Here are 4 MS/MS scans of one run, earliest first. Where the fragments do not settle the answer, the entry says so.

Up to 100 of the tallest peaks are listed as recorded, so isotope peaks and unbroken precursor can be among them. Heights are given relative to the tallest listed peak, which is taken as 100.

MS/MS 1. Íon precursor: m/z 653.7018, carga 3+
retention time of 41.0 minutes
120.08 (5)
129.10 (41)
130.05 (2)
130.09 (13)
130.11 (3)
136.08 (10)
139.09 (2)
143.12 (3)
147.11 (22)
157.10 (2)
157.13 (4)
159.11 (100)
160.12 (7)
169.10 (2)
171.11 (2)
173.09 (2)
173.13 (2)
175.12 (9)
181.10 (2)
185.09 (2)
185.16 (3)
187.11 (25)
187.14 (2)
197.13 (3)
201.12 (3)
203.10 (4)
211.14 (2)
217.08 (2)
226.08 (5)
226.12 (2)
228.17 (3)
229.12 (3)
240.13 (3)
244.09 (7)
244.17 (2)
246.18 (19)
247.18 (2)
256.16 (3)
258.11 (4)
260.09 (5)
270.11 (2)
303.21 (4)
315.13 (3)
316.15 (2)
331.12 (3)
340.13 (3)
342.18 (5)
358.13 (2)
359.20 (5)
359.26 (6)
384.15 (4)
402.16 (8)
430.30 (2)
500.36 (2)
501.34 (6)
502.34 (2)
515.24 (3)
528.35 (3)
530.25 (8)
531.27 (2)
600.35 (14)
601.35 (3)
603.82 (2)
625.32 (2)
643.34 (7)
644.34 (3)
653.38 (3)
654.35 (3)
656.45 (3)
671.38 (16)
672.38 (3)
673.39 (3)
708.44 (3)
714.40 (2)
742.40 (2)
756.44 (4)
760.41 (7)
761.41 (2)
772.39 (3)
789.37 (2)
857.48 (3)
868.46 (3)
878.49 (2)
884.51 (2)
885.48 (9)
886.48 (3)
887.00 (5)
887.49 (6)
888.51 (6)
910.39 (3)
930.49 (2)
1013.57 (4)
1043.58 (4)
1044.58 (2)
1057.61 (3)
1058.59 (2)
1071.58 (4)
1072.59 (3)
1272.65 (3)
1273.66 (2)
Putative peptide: EGQTPLILASALGYEGIVK
Estimated confidence: low, 50%
Ion assignments:
129.10,y1-H2O+
130.09,y1-NH3+
130.11,y1-H2O+ isotope
136.08,immonium Y
147.11,y1+
228.17,y2-H2O+
246.18,y2+
247.18,y2+ isotope
315.13,b3+
359.26,y3+
878.49,y8+
887.00,y17++

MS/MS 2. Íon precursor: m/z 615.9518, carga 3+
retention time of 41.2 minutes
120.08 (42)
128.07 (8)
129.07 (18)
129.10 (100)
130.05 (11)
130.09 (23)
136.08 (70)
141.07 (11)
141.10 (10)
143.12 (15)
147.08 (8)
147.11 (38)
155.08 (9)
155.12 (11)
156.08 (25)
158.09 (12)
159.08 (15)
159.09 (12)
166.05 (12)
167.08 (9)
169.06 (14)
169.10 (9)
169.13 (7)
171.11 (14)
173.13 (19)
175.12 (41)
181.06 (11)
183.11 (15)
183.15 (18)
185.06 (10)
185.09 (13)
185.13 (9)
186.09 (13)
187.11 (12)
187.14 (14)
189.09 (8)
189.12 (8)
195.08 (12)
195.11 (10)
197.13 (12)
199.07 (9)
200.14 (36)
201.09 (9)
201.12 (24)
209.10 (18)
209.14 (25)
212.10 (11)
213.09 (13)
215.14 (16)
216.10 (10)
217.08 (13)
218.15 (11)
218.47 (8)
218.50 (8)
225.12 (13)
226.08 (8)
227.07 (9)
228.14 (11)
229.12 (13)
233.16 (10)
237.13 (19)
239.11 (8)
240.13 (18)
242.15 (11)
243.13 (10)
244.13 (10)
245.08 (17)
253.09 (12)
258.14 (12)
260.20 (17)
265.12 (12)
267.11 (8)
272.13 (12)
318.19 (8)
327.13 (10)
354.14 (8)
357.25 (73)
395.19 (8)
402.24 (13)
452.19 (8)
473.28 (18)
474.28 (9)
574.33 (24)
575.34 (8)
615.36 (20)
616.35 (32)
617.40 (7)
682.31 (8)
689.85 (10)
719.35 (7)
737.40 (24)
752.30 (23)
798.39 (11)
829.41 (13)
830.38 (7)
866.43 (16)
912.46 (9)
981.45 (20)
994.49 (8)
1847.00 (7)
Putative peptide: HAENEGNLDEYTALNR
Estimated confidence: high, 99%
Ion assignments:
136.08,immonium Y
158.09,y1-NH3+
175.12,y1+
209.10,b2+
272.13,y2-NH3+
402.24,y3+
452.19,b4+
473.28,y4+
574.33,y5+
737.40,y6+
752.30,b7+
866.43,y7+
981.45,y8+

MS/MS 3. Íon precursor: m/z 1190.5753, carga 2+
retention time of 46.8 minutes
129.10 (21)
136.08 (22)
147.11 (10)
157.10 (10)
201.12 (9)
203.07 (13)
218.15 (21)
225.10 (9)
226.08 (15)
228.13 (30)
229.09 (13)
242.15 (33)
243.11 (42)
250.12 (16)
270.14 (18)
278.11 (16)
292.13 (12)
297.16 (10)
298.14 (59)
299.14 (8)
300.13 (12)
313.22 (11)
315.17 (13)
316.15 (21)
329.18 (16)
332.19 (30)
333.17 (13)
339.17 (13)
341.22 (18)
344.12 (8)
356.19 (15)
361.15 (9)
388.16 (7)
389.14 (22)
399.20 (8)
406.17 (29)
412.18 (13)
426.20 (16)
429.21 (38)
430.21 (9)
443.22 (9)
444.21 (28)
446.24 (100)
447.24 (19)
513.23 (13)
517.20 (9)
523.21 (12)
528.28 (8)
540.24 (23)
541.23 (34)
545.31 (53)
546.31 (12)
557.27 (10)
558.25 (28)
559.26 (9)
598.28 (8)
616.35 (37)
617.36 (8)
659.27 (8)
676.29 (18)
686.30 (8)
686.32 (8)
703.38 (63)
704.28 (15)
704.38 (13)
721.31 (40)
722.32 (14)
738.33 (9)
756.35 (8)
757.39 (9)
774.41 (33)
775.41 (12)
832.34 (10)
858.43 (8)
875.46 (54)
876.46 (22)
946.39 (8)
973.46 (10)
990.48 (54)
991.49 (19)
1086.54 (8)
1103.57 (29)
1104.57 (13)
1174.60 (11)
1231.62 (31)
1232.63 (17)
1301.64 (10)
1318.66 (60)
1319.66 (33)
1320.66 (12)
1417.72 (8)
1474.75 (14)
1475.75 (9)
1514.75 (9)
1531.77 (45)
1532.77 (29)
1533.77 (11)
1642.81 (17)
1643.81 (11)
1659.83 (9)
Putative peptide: DSLQNYQGGVSGAIDTASAVNNAK
Estimated confidence: high, 99%
Ion assignments:
129.10,y1-H2O+
136.08,immonium Y
147.11,y1+
157.10,int. GV
201.12,y2-NH3+
203.07,b2+
218.15,y2+
229.09,int. NN
242.15,int. LQ
243.11,int. QN
250.12,int. NY-CO
278.11,int. NY
292.13,int. YQ
298.14,b3-H2O+
299.14,b3-H2O+ isotope
300.13,int. NNA
315.17,y3-NH3+
316.15,b3+
329.18,int. SLQ
332.19,y3+
356.19,int. LQN
399.20,int. AVNN
406.17,int. QNY
426.20,b4-H2O+
429.21,y4-NH3+
430.21,y4-NH3+ isotope
443.22,int. SLQN
444.21,b4+
446.24,y4+
447.24,y4+ isotope
528.28,y5-NH3+
540.24,b5-H2O+
541.23,b5-NH3+
545.31,y5+
546.31,y5+ isotope
558.25,b5+
559.26,b5+ isotope
616.35,y6+
703.38,y7+
704.28,b6-NH3+
704.38,y7+ isotope
721.31,b6+
722.32,b6+ isotope
757.39,y8-NH3+
774.41,y8+
775.41,y8+ isotope
832.34,b7-NH3+
858.43,y9-NH3+
875.46,y9+
876.46,y9+ isotope
946.39,b9-NH3+
973.46,y10-NH3+
990.48,y10+
991.49,y10+ isotope
1086.54,y11-NH3+
1103.57,y11+
1104.57,y11+ isotope
1174.60,y12+
1231.62,y13+
1232.63,y13+ isotope
1301.64,y14-NH3+
1318.66,y14+
1319.66,y14+ isotope
1320.66,y14+ 2nd isotope
1417.72,y15+
1474.75,y16+
1475.75,y16+ isotope
1514.75,y17-NH3+
1531.77,y17+
1532.77,y17+ isotope
1533.77,y17+ 2nd isotope
1642.81,y18-NH3+
1643.81,y18-NH3+ isotope
1659.83,y18+

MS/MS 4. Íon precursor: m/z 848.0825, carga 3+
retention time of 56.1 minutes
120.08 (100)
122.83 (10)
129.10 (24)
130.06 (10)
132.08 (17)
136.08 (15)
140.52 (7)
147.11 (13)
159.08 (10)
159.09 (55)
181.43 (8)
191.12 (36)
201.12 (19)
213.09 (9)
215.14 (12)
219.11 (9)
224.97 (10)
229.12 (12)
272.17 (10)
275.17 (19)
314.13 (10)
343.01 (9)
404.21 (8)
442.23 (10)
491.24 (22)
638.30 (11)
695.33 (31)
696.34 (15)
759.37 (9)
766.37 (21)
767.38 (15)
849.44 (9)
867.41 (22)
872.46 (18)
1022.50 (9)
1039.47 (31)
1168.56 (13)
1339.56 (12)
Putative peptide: FAPDTKVM[Oxidation]IAIGGWGDTAGFSEGAK
Estimated confidence: fairly high, 90%
Ion assignments:
120.08,immonium F
129.10,y1-H2O+
147.11,y1+
159.09,immonium W
191.12,a2+
201.12,y2-NH3+
213.09,int. PD
219.11,b2+
275.17,y3+
314.13,int. PDT
404.21,y4+
442.23,int. PDTK
491.24,y5+
695.33,y7+
696.34,y7+ isotope
766.37,y8+
867.41,y9+
1039.47,y11+

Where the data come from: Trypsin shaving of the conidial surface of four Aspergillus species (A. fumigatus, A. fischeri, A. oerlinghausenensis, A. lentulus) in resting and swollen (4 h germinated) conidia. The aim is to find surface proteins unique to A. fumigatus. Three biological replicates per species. Trypsin shaving of 1e9 conidia for 5 min at 37 C, filtered, acidified, dried; nanoLC (C18, 90 min gradient) on Q Exactive HF, Top15 DDA, positive mode. The sample: material: conidial surface peptides (trypsin shaving); medium: potato dextrose agar. Protease: trypsin. MS/MS acquired on Q Exactive HF.